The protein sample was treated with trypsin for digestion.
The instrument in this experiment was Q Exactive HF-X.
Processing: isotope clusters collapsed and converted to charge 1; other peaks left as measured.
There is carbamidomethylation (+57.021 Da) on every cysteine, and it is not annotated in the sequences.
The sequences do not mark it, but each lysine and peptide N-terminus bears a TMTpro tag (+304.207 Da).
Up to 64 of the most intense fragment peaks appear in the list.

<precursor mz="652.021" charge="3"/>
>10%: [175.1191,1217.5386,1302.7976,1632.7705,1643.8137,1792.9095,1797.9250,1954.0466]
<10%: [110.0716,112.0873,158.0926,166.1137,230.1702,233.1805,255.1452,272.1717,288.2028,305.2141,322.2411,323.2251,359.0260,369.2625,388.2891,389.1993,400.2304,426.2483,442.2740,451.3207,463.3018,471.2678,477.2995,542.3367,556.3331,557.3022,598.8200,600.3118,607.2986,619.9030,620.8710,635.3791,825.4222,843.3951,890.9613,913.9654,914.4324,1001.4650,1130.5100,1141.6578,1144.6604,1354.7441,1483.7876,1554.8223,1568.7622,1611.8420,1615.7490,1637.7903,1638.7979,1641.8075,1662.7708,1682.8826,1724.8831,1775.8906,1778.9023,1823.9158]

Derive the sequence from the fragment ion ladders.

Precursor m/z 652.021 at 3+ works out to 1953.041 Da neutral mass.

y series, C-terminal residue first, counted from water plus a proton (19.018):
y1 175.1191: +156.1013 = R
y2 272.1717: +97.0526 = P
y(n) 400.2304: +128.0587 = a gap, perhaps Q, or A + G
y(n) 471.2678: +71.0374 = A
y(n) 600.3118: +129.0440 = E
y(n) 843.3951: +243.0833 = a gap, perhaps D + Q, or E + N, or G + W
y(n) 914.4324: +71.0373 = A
y(n) 1001.4650: +87.0326 = S
y(n) 1130.5100: +129.0450 = E
y(n) 1217.5386: +87.0286 = S
Last y -> MH+ (whole peptide): 736.51 = K(+304.21) with the terminal +304.21

Take a proton (1.007) as the start and read the b series from the N-terminus:
b(n) 1354.7441: +1353.7368 = unidentified residues
b(n) 1483.7876: +129.0435 = E
b(n) 1554.8223: +71.0347 = A
b(n) 1611.8420: +57.0197 = G
b(n) 1682.8826: +71.0406 = A
What is left from the last b ion to MH+ less water: 253.16 = a gap, perhaps P + R

Result: KSESA<243.0833>EAGAPR, incomplete where a mass is shown.

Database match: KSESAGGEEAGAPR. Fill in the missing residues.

- GGE: calculated 243.086, observed 243.0833
Whole peptide: calculated 1953.041 Da, measured 1953.041.

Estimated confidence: 99%
Ion assignments: 112.09 -> imm(R-NH3); 158.09 -> y1-NH3; 175.12 -> y1; 255.15 -> y2-NH3; 272.17 -> y2; 305.21 -> tag ion; 369.26 -> b1²⁺; 400.23 -> y4; 471.27 -> y5; 477.30 -> b3²⁺; 556.33 -> b5²⁺; 600.31 -> y6; 843.40 -> y9; 914.43 -> y10; 1001.47 -> y11; 1130.51 -> y12; 1217.54 -> y13; 1354.74 -> b8; 1483.79 -> b9; 1554.82 -> b10; 1611.84 -> b11; 1682.88 -> b12; 1954.05 -> precursor